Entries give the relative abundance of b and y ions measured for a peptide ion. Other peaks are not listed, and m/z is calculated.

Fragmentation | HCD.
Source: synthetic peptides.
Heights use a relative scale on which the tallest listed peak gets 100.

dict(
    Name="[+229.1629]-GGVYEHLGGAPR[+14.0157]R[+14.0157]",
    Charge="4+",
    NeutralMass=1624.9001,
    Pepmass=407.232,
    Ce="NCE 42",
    mz_values=np.array([189.135, 228.656, 264.174, 287.192, 292.685, 297.847, 321.196, 344.213, 377.738, 395.216, 436.727, 443.282, 446.267, 456.304, 510.789, 584.363, 606.345, 641.384, 735.387, 754.468]),
    intensity_values=np.array([47, 4, 2, 16, 3, 4, 35, 85, 33, 1, 5, 100, 6, 1, 2, 11, 36, 5, 22, 2]),
    ion=["y1", "y3^2", "y4^2", "b1", "y5^2", "y8^3", "y6^2", "b2", "y7^2", "y10^3", "b6^2", "b3", "y8^2", "y3", "y9^2", "y5", "b4", "y6", "b5", "y7"]
)

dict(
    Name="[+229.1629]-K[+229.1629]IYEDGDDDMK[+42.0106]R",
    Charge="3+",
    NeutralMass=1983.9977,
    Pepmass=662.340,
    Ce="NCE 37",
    mz_values=np.array([175.119, 294.218, 345.224, 350.760, 432.291, 476.265, 496.813, 554.326, 582.837, 587.428, 591.292, 640.350, 697.864, 700.512, 706.319, 755.377, 820.898, 878.367, 905.950, 992.618, 993.394, 1107.645, 1122.437, 1285.500, 1398.584, 1509.747]),
    intensity_values=np.array([49, 29, 6, 24, 26, 65, 27, 94, 5, 7, 35, 39, 36, 3, 27, 100, 13, 46, 8, 1, 15, 1, 8, 10, 6, 2]),
    ion=["y1", "b1^2", "y2", "b2^2", "b3^2", "y3", "b4^2", "b5^2", "b6^2", "b1", "y4", "b7^2", "b8^2", "b2", "y5", "b9^2", "b10^2", "y7", "b11^2", "b4", "y8", "b5", "y9", "y10", "y11", "b9"]
)

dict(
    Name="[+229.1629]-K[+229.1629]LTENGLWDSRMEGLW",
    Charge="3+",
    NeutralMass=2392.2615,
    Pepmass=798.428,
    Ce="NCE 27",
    mz_values=np.array([205.097, 294.218, 318.181, 350.760, 401.284, 465.805, 522.826, 551.337, 587.428, 607.879, 700.919, 758.432, 878.419, 879.999, 993.446, 1010.040, 1038.551, 1095.093, 1179.525, 1292.609, 1349.631]),
    intensity_values=np.array([18, 4, 2, 4, 6, 18, 12, 14, 3, 42, 9, 100, 49, 5, 8, 3, 5, 23, 15, 4, 4]),
    ion=["y1", "b1^2", "y2", "b2^2", "b3^2", "b4^2", "b5^2", "b6^2", "b1", "b7^2", "b8^2", "b9^2", "y7", "b11^2", "y8", "b13^2", "b14^2", "b15^2", "y9", "y10", "y11"]
)

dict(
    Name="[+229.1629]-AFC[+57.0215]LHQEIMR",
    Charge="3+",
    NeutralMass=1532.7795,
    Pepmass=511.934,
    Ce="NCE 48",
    mz_values=np.array([175.119, 301.207, 306.159, 407.205, 419.243, 429.728, 448.276, 493.758, 548.286, 608.306, 676.345, 721.390, 813.404]),
    intensity_values=np.array([53, 100, 14, 2, 18, 4, 86, 2, 14, 61, 18, 12, 6]),
    ion=["y1", "b1", "y2", "y6^2", "y3", "b5^2", "b2", "b6^2", "y4", "b3", "y5", "b4", "y6"]
)

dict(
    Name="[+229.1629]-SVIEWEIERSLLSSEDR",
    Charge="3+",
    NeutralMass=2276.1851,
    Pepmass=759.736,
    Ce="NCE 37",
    mz_values=np.array([175.119, 290.146, 317.202, 416.271, 419.188, 506.221, 529.355, 531.781, 593.253, 596.302, 652.844, 658.397, 686.377, 706.337, 717.365, 729.893, 786.435, 810.405, 819.421, 842.977, 844.477, 874.926, 886.493, 906.453, 930.009, 931.468, 973.519, 994.531, 1052.044, 1062.554, 1086.603, 1215.646]),
    intensity_values=np.array([100, 61, 19, 23, 2, 6, 22, 20, 17, 2, 27, 55, 11, 15, 3, 7, 12, 28, 10, 12, 19, 5, 8, 21, 5, 9, 31, 19, 35, 21, 6, 5]),
    ion=["y1", "y2", "b1", "b2", "y3", "y4", "b3", "y9^2", "y5", "y10^2", "y11^2", "b4", "b9^2", "y6", "y12^2", "b10^2", "b11^2", "y13^2", "y7", "b12^2", "b5", "y14^2", "b13^2", "y8", "b14^2", "y15^2", "b6", "b15^2", "b16^2", "y9", "b7", "b8"]
)

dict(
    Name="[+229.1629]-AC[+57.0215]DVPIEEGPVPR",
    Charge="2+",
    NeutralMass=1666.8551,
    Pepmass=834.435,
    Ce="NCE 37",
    mz_values=np.array([175.119, 272.172, 301.207, 461.238, 468.293, 525.314, 576.265, 654.357, 675.333, 772.386, 783.400, 885.470, 896.484, 993.536, 1014.513, 1092.605, 1143.555, 1200.577, 1207.632, 1367.662]),
    intensity_values=np.array([7, 19, 20, 9, 6, 56, 100, 16, 39, 5, 3, 7, 1, 20, 6, 23, 4, 6, 3, 4]),
    ion=["y1", "y2", "b1", "b2", "y4", "y5", "b3", "y6", "b4", "b5", "y7", "b6", "y8", "y9", "b7", "y10", "b8", "b9", "y11", "y12"]
)

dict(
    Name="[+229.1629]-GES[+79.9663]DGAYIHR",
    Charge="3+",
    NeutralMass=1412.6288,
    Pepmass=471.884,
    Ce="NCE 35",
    mz_values=np.array([156.593, 175.119, 213.135, 287.192, 294.666, 312.178, 330.185, 358.696, 416.234, 425.262, 588.325, 659.362, 698.260, 716.384, 755.281, 826.318, 989.381]),
    intensity_values=np.array([11, 47, 14, 5, 34, 81, 10, 11, 11, 100, 95, 12, 6, 6, 13, 9, 2]),
    ion=["y2^2", "y1", "y3^2", "b1", "y4^2", "y2", "y5^2", "y6^2", "b2", "y3", "y4", "y5", "b4", "y6", "b5", "b6", "b7"]
)

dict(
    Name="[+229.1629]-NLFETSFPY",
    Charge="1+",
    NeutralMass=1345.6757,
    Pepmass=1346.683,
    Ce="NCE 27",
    mz_values=np.array([279.134, 344.213, 457.297, 604.366, 733.408, 834.456, 921.488, 1068.556, 1165.609]),
    intensity_values=np.array([2, 5, 10, 15, 31, 29, 60, 100, 3]),
    ion=["y2", "b1", "b2", "b3", "b4", "b5", "b6", "b7", "b8"]
)